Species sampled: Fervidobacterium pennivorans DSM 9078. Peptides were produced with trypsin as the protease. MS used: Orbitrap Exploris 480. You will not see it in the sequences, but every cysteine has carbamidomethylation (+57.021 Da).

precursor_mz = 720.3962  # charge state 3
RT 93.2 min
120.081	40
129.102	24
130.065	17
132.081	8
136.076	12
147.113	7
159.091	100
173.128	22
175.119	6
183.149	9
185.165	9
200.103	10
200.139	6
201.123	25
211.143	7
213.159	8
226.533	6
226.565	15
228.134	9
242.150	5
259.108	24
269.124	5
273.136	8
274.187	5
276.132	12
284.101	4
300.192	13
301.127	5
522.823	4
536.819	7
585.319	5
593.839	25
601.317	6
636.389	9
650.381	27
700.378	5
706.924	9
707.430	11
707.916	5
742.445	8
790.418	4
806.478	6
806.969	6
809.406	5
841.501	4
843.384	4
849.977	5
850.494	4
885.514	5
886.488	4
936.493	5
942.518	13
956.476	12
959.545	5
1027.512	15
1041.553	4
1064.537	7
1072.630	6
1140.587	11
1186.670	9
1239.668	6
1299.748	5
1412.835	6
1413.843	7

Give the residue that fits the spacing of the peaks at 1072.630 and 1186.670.
The gap equals 114.040 and corresponds to asparagine (N), which has a residue mass of 114.043.

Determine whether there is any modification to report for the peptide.
The answer is no.

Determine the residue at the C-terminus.
Residue: alanine (A).

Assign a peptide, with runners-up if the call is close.
LKRPYGPFLNIIAQSANWA
Chance of being right: 99%

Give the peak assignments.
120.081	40 [immonium F]
129.102	24 [n/a]
130.065	17 [n/a]
132.081	8 [n/a]
136.076	12 [immonium Y]
147.113	7 [n/a]
159.091	100 [immonium W]
173.128	22 [n/a]
175.119	6 [n/a]
183.149	9 [n/a]
185.165	9 [n/a]
200.103	10 [int AQ]
200.139	6 [int LN-CO]
201.123	25 [n/a]
211.143	7 [n/a]
213.159	8 [n/a]
226.533	6 [n/a]
226.565	15 [n/a]
228.134	9 [int LN]
242.150	5 [n/a]
259.108	24 [n/a]
269.124	5 [n/a]
273.136	8 [int NW-CO]
274.187	5 [n/a]
276.132	12 [y2]
284.101	4 [n/a]
300.192	13 [n/a]
301.127	5 [int NW]
522.823	4 [n/a]
536.819	7 [b9(2+)]
585.319	5 [b10-NH3(2+)]
593.839	25 [b10(2+)]
601.317	6 [n/a]
636.389	9 [n/a]
650.381	27 [b11(2+)]
700.378	5 [n/a]
706.924	9 [b12(2+)]
707.430	11 [b12(2+) 13C]
707.916	5 [n/a]
742.445	8 [b13(2+)]
790.418	4 [n/a]
806.478	6 [b14(2+)]
806.969	6 [n/a]
809.406	5 [n/a]
841.501	4 [n/a]
843.384	4 [n/a]
849.977	5 [b15(2+)]
850.494	4 [n/a]
885.514	5 [b16(2+)]
886.488	4 [n/a]
936.493	5 [n/a]
942.518	13 [b17(2+)]
956.476	12 [y9-NH3]
959.545	5 [b8]
1027.512	15 [n/a]
1041.553	4 [n/a]
1064.537	7 [n/a]
1072.630	6 [b9]
1140.587	11 [n/a]
1186.670	9 [b10]
1239.668	6 [n/a]
1299.748	5 [b11]
1412.835	6 [b12]
1413.843	7 [b12 13C]

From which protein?
ABC-type dipeptide transport system, periplasmic component (Ferpe_0761, H9UBI5), residues 195 to 213.

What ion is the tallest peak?
The peak at m/z 159.091 belongs to immonium W, i.e. the immonium ion of tryptophan.

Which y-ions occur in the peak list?
y2.

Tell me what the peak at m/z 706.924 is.
It is b12(2+) at m/z 706.924: the first 12 residues (LKRPYGPFLNII), charge 2+.